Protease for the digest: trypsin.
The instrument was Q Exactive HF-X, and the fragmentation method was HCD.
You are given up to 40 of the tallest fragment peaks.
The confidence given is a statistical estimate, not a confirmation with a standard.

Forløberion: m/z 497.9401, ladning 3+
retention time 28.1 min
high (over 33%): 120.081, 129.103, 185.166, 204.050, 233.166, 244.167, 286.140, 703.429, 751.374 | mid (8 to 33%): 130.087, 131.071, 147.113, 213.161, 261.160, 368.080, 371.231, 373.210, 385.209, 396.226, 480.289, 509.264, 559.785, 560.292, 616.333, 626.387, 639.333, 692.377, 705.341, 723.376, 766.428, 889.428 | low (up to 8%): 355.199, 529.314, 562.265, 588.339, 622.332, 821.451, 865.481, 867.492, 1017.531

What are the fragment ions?
y1 +K 147.113, y3 +PE 373.210, y5 +SK 588.339, y8 +DDA 889.428, y9 +K 1017.531, y9^2 509.264, y10^2 +T 559.785, y11^2 +L 616.333, b2 +FI 261.160, y1-H2O 129.103, y1-NH3 130.087, y3-H2O 355.199, a2 233.166, imm(F) 120.081

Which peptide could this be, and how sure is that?
1) FILTKDDASKPEK - 0.98

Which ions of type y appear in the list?
y1, y3, y5, y8, y9, y10 and y11.

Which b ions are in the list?
b2.

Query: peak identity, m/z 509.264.
For m/z 509.264, the assignment is y9^2: the last 9 residues (KDDASKPEK), charge 2+.